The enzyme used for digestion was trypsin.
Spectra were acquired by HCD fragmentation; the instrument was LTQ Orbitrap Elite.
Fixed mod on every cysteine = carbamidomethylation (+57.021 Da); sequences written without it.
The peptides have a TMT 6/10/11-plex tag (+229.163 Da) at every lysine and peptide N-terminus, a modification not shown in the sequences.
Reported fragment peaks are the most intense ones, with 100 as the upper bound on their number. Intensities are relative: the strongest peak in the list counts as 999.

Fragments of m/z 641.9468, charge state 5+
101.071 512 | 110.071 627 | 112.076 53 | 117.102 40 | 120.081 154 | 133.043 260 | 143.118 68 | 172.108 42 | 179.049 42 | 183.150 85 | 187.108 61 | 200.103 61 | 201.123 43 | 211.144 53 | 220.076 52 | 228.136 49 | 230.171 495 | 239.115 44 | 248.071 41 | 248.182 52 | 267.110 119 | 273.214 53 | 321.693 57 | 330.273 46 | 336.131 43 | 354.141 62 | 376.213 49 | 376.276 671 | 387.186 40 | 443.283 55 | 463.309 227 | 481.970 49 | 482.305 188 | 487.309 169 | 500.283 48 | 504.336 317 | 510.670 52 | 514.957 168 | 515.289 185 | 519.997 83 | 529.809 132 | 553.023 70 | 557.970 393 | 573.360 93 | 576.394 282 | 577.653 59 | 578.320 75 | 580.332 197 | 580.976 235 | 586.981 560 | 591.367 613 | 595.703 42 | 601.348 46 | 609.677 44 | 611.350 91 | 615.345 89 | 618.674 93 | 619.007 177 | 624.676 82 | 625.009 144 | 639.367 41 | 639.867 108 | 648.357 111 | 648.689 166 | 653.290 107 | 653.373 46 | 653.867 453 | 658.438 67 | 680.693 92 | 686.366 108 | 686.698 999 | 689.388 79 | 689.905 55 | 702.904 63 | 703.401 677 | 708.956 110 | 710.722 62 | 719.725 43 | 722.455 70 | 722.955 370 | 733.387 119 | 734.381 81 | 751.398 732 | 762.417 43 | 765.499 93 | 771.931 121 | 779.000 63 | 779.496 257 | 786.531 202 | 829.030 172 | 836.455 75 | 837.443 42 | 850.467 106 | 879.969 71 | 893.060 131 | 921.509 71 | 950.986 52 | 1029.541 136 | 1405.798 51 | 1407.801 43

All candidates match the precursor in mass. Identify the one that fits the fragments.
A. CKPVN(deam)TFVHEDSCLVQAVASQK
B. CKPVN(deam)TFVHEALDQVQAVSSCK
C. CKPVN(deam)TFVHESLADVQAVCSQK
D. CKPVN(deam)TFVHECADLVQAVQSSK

(C)

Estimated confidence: highly likely
Peaks accounted for: 101.071 [immonium Q], 110.071 [immonium H], 120.081 [immonium F], 133.043 [immonium C(cam)], 172.108 [QA-CO internal], 200.103 [QA internal], 201.123 [SL internal], 220.076 [CS-CO internal], 228.136 [VQ internal], 230.171 [whole tag], 239.115 [HE-CO internal], 248.071 [CS internal], 267.110 [HE internal], 336.131 [HES-H2O internal], 354.141 [HES internal], 376.276 [y1], 387.186 [SLAD internal], 487.309 [y2-NH3], 504.336 [y2], 514.957 [b9(3+)], 515.289 [b9(3+) 13C], 529.809 [b5(2+)], 557.970 [b10(3+)], 573.360 [y3-H2O], 580.332 [b6(2+)], 586.981 [b11(3+)], 591.367 [y3], 624.676 [b12(3+)], 625.009 [b12(3+) 13C], 648.357 [b13(3+)], 648.689 [b13(3+) 13C], 653.867 [b7(2+)], 686.698 [b14(3+)], 703.401 [b8(2+)], 719.725 [b15(3+)], 733.387 [y4-H2O], 751.398 [y4], 771.931 [b9(2+)], 836.455 [b10(2+)], 850.467 [y5], 879.969 [b11(2+)], 921.509 [y6], 1029.541 [b14(2+)], 1405.798 [b8]